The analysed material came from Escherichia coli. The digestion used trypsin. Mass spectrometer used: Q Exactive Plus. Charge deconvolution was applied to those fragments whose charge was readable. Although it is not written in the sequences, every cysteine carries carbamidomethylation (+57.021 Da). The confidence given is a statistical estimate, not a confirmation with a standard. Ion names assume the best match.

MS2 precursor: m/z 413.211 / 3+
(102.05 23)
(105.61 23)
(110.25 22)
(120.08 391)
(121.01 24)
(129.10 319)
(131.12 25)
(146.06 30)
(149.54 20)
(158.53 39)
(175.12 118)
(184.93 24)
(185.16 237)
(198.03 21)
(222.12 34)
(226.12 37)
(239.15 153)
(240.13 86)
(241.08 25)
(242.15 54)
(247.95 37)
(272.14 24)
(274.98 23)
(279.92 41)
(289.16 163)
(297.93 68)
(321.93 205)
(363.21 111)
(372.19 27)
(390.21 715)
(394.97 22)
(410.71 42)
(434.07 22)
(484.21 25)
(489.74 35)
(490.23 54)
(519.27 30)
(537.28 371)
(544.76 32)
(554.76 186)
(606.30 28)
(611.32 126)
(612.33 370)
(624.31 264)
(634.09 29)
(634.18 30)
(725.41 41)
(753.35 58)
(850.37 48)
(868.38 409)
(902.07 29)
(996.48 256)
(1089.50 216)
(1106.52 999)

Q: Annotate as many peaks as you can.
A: 102.05 = immonium E; 120.08 = immonium F; 175.12 = y1; 242.15 = b2; 272.14 = y2-NH3; 289.16 = y2; 372.19 = internal QKD; 390.21 = y3; 489.74 = y8-H2O^2; 490.23 = y8-NH3^2; 519.27 = y4-H2O; 537.28 = y4; 606.30 = y5-H2O; 624.31 = y5; 753.35 = y6; 850.37 = y7-H2O; 868.38 = y7; 996.48 = y8; 1106.52 = y9-H2O

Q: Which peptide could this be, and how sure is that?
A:
- IQKDESFTNR | 0.99

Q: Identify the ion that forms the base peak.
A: Identity of m/z 1106.52: y9-H2O - the last 9 residues (QKDESFTNR), charge 1+ after loss of water.

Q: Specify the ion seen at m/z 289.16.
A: m/z 289.16 is labelled y2, which refers to the last 2 residues (NR), charge 1+.

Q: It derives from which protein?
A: Protein HtrL (htrL, P25666), residues 92 to 101.